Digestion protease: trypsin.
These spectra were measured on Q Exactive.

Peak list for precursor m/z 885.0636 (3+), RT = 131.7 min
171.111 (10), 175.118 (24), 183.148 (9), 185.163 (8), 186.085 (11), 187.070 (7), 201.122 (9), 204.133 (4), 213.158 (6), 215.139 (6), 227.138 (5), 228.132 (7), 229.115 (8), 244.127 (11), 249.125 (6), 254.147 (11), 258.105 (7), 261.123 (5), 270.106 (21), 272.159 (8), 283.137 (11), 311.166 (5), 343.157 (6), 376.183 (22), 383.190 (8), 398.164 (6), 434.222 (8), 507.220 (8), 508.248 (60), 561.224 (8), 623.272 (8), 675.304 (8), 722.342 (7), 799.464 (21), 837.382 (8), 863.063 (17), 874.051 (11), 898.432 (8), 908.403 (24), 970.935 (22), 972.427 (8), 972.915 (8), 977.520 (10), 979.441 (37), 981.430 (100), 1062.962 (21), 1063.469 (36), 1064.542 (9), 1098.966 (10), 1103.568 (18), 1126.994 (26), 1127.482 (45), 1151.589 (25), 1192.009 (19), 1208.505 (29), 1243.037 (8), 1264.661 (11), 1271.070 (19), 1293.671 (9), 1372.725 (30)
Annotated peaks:
ion	m/z
y1 +R	175.118
y4 +GFE	508.248
y5 +D	623.272
y6 +V	722.342
y8 +GE	908.403
y9 +A	979.441
y17++	981.430
y18++ +Y	1062.962
y20++ +GA	1126.994
b2 +LG	171.111
b3 +T	272.159
y17-H2O++	972.427
y17-NH3++	972.915
b3-H2O	254.147
b4-H2O	383.190
int(EGA)	258.105
y18++ M+1	1063.469
Peptide: LGTEGAYPPYNFINDAGEVDGFER + a sodium ion in place of a proton (+21.982 Da) (site open)
P(correct): 0.40